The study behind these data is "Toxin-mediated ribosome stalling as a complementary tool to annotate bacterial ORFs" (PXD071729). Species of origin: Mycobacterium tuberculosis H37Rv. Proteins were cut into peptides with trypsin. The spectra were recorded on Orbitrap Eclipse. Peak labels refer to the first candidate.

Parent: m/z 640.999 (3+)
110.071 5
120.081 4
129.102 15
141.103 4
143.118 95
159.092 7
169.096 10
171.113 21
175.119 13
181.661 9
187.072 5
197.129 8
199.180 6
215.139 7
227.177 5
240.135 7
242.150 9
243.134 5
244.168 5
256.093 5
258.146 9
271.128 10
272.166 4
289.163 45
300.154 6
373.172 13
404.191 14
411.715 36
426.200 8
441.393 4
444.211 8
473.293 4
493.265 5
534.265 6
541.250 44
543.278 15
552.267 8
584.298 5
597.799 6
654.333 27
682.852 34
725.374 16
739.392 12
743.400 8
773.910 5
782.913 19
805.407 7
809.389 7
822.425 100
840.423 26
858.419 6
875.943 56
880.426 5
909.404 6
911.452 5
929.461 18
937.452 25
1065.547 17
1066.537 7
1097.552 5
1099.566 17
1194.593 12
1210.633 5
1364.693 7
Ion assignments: imm. H 110.071 | internal PA-CO 141.103 | a2 143.118 | internal PA 169.096 | b2 171.113 | y1 175.119 | internal AD 187.072 | internal LE-CO 215.139 | internal EK-H2O 240.135 | b3 242.150 | internal LE 243.134 | internal EK 258.146 | y4^2 271.128 | y2 289.163 | internal IAD 300.154 | internal EKD 373.172 | y3 404.191 | y7^2 411.715 | b5-H2O 426.200 | b5 444.211 | internal PAIHD 534.265 | y4 541.250 | y16^3 584.298 | y10^2 597.799 | y5 654.333 | y12^2 682.852 | y6 725.374 | y13^2 739.392 | y14-H2O^2 773.910 | y14^2 782.913 | y7 822.425 | y15^2 840.423 | y16^2 875.943 | y8 937.452 | y9 1065.547 | b11 1099.566 | y10 1194.593 | y12 1364.693
Sequences that fit:
1. GIADSLGLEKDPAIHDNR: confident, 99%
PTMs: none; Formula: C81H133N25O29; Calculated monoisotopic mass: 1919.9701 Da; Explained intensity: 81%